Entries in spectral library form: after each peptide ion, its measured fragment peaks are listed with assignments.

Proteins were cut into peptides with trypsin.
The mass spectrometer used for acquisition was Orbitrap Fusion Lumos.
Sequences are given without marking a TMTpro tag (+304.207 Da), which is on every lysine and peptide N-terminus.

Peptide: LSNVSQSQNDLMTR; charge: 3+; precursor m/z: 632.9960
216.098  0.165 (internal-SQ)
226.814  0.520
226.830  0.540
230.170  0.097
243.414  0.078
276.166  0.123 (y2+)
305.214  0.186 (intact tag)
314.180  0.070
320.153  0.078
343.160  0.094 (internal-NDL)
406.263  0.090
407.207  0.147 (y3+)
411.131  0.064
418.298  0.239 (b1+)
445.228  0.122
451.319  0.288
487.319  0.151 (b2-H2O+)
505.330  0.234 (b2+)
520.294  0.274 (y4+)
522.356  0.155
601.361  0.097 (b3-H2O+)
619.374  1.000 (b3+)
635.317  0.101 (y5+)
690.446  0.191 (a4+)
718.438  0.281 (b4+)
745.456  0.133
749.358  0.273 (y6+)
798.630  0.087
805.473  0.093 (b5+)
877.423  0.105 (y7+)
964.452  0.431 (y8+)
1075.493  0.086
1092.529  0.086
1104.555  0.131
1106.565  0.115
1108.585  0.249
1110.577  0.442
1112.611  0.118
1179.540  0.095 (y10+)
1180.530  0.135
1282.520  0.080
1696.390  0.083
1834.567  0.083
Match probability: 99%

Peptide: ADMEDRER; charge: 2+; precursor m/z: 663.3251
175.118  0.176 (y1+)
201.642  0.044
202.392  0.039
226.812  0.190
226.828  0.557
230.170  0.069
286.151  0.061 (y2-H2O+)
304.161  0.154 (y2+)
305.215  0.060 (intact tag)
348.256  0.062 (a1+)
376.252  0.091 (b1+)
400.230  0.089
418.242  0.075
443.235  0.088 (y3-NH3+)
460.262  0.335 (y3+)
477.265  0.071
491.279  0.236 (b2+)
511.746  0.116 (b6++)
515.260  0.055
557.277  0.054 (y4-H2O+)
558.260  0.066 (y4-NH3+)
562.272  0.080
575.285  0.059 (y4+)
576.269  0.181 (b7++)
585.276  0.399
594.395  0.146
633.311  0.253
642.313  0.268
645.315  0.114
645.807  0.144
654.320  1.000 (precursor-H2O++)
654.814  0.571 (precursor-NH3++)
733.346  0.049 (b4-H2O+)
745.385  0.056
751.362  0.103 (b4+)
796.315  0.050
817.359  0.115 (y6-H2O+)
818.341  0.053 (y6-NH3+)
835.373  0.118 (y6+)
866.388  0.273 (b5+)
932.376  0.058 (y7-H2O+)
996.418  0.091
997.409  0.072
1010.401  0.054
1014.417  0.099
1110.487  0.151
1134.495  0.079 (b7-NH3+)
1135.492  0.133
1148.486  0.102
1151.518  0.126 (b7+)
1152.517  0.327
1170.520  0.192
1171.660  0.138
1257.732  0.047
Match probability: 99%